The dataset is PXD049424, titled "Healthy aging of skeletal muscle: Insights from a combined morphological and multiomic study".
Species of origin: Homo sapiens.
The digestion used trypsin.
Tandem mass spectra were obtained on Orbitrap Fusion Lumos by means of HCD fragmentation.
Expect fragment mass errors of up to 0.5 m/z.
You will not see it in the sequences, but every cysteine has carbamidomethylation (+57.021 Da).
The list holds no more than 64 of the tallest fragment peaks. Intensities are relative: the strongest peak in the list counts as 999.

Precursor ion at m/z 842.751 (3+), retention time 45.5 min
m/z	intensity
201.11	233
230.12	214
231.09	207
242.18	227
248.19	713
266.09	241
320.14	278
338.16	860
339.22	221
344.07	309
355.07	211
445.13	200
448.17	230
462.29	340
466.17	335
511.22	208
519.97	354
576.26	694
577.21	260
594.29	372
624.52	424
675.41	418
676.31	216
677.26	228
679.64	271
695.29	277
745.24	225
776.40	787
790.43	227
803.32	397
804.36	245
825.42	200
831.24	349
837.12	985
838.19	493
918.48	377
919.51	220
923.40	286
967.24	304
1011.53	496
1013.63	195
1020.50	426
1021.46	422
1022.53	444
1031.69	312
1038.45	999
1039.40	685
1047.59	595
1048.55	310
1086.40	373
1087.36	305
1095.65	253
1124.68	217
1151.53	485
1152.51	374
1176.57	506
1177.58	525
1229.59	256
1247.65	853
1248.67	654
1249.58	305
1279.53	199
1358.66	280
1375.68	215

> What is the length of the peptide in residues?
Length: 22 residues.

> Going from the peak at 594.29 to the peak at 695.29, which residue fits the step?
A residue mass of 101.05, that of threonine (T), matches the observed gap of 101.00.

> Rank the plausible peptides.
EAHQQTLDDLQAEEDKVNTLTK, probability 0.99

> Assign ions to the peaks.
b2 201.11, y2-H2O 230.12, y2 248.19, b3-H2O 320.14, b3 338.16, b4-H2O 448.17, y4 462.29, b4 466.17, b9++ 519.97, b5 594.29, y11++ 624.52, y6 675.41, y6 M+1 676.31, b6-H2O 677.26, b6 695.29, y13++ 745.24, y20+++ 776.40, b7-H2O 790.43, parent-H2O+++ 837.12, y8 918.48, y8 M+1 919.51, b8 923.40, y17++ 967.24, b9 1038.45, b9 M+1 1039.40, y9 1047.59, y9 M+1 1048.55, b10 1151.53, b10 M+1 1152.51, y10 1176.57, y11 1247.65, y11 M+1 1248.67, b11 1279.53, y12-NH3 1358.66, y12 1375.68

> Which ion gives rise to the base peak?
For m/z 1038.45, the assignment is b9: the first 9 residues (EAHQQTLDD), charge 1+.